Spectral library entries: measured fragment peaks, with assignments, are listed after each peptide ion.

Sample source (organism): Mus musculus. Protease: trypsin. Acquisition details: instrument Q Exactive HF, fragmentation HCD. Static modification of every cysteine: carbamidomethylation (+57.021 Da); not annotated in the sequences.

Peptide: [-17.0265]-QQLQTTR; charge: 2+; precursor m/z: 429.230
[
185.165,1.00
175.119,0.95 <y1+>
359.029,0.85
258.187,0.57
129.103,0.55
628.386,0.55
627.383,0.44
341.018,0.42
377.215,0.40 <y3+>
701.465,0.35
505.273,0.34 <y4+>
240.098,0.33 <b2+>
149.045,0.29
633.332,0.28
213.160,0.26
488.308,0.26
727.455,0.22
199.181,0.20
498.340,0.20
618.358,0.20 <y5+>
585.380,0.20
129.066,0.20
584.377,0.19
683.453,0.19
158.093,0.19 <y1-NH3+>
488.247,0.19 <y4-NH3+>
372.744,0.19
700.461,0.18
303.178,0.17
432.221,0.16
484.289,0.16
120.081,0.16
130.087,0.13
359.266,0.13
112.087,0.13 <immonium R-NH3>
110.072,0.12
212.103,0.12 <a2+>
276.167,0.12 <y2+>
323.210,0.11
322.708,0.11
]
Estimated confidence: 0.99

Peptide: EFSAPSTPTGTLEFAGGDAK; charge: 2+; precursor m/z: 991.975
[
1264.625,1.00
328.129,0.70
268.129,0.63 <int. PST-H2O>
1263.622,0.55 <y13+>
346.140,0.54 <b3-H2O+>
249.124,0.54 <a2+>
259.108,0.53 <b2-H2O+>
167.082,0.45 <int. PS-H2O>
665.326,0.36 <y7+>
447.220,0.34 <y5+>
518.257,0.32 <y6+>
218.150,0.32 <y2+>
231.113,0.31
277.119,0.26 <b2+>
120.081,0.26 <immonium F>
129.103,0.25 <y1-H2O+>
794.370,0.23 <y8+>
1549.759,0.22
443.262,0.20
1066.523,0.19 <y11+ isotope>
417.177,0.19 <b4-H2O+>
1065.521,0.18 <y11+>
1167.570,0.17
908.458,0.17
399.167,0.16
185.092,0.16 <int. PS>
364.150,0.16 <b3+>
147.113,0.15 <y1+>
250.119,0.15
339.167,0.15
226.119,0.14
286.140,0.14 <int. PST>
371.172,0.14
1246.617,0.13
199.108,0.13 <int. TP>
1046.477,0.13
907.452,0.13 <y9+>
599.306,0.12 <int. PTGTLE>
157.097,0.12 <int. PS-CO>
238.119,0.12
]
Estimated confidence: 0.99

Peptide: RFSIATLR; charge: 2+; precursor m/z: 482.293
[
110.072,1.00
175.119,0.96 <y1+>
251.150,0.92
223.156,0.86
120.081,0.61 <immonium F>
129.103,0.59
332.208,0.48
158.093,0.29 <y1-NH3+>
147.113,0.28
136.076,0.28
130.087,0.25
676.378,0.24 <b6+>
761.466,0.24 <a7+>
807.475,0.23 <y7+>
660.405,0.18 <y6+>
259.156,0.17
178.134,0.16
157.108,0.15 <y1-H2O+>
473.777,0.15 <precursor-NH3++>
350.219,0.15
133.061,0.14
112.087,0.14 <immonium R-NH3>
201.124,0.14
632.352,0.13
115.087,0.12
185.165,0.12
465.247,0.12
575.330,0.12 <b5+>
181.098,0.11
658.369,0.11 <b6-H2O+>
187.144,0.11
116.071,0.11
789.462,0.10 <b7+>
170.060,0.10
271.177,0.10 <y2-NH3+>
208.109,0.10
209.092,0.09
288.203,0.09 <y2+>
904.523,0.09
217.134,0.08
]
Estimated confidence: 0.99